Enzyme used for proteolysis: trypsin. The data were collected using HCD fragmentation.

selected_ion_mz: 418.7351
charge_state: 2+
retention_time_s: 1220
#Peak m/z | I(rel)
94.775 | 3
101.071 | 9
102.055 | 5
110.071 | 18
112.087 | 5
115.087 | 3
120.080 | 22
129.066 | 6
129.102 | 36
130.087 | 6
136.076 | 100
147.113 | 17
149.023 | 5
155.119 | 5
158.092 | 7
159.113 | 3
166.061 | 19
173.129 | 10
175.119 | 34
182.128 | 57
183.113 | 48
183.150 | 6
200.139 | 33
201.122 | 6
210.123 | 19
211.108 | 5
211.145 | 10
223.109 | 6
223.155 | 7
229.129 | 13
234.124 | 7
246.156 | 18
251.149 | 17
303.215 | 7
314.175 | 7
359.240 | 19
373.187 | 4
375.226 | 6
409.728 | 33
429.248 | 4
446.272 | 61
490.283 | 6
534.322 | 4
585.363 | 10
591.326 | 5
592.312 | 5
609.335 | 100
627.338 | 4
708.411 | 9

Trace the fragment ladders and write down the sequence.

The neutral mass is 835.456 Da for the 2+ precursor at m/z 418.7351.

For the y series, read from the C-terminus and start from water plus a proton (19.018):
y1 175.119: +156.101 = R
y2 246.156: +71.037 = A
y3 359.240: +113.084 = L/I
y4 446.272: +87.032 = S
y5 609.335: +163.063 = Y
What remains between the final y ion and the whole peptide (MH+)? 227.13 = a gap, perhaps A + R, or L/I + N, or Q + V

Together the steps give [227.13]YSLAR, with each open stretch written as its mass. Each L may be isoleucine.

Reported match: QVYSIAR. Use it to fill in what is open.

QV weighs 227.127, for the gap of 227.13.
Peptide mass: 835.455 Da (calculated).

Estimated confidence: 0.99
Peak annotations: y1 = 175.119 | y2 = 246.156 | y3 = 359.240 | y4 = 446.272 | y5 = 609.335 | y1-NH3 = 158.092 | y2-NH3 = 229.129 | y4-NH3 = 429.248 | y5-H2O = 591.326 | y5-NH3 = 592.312 | b2-H2O = 210.123 | b2-NH3 = 211.108 | b3-H2O = 373.187 | a1 = 101.071 | a2 = 200.139 | prec-H2O^2+ = 409.728 | internal-SI-CO = 173.129 | internal-SI-H2O = 183.113 | internal-SI = 201.122 | imm. R-NH3 = 112.087 | imm. Y = 136.076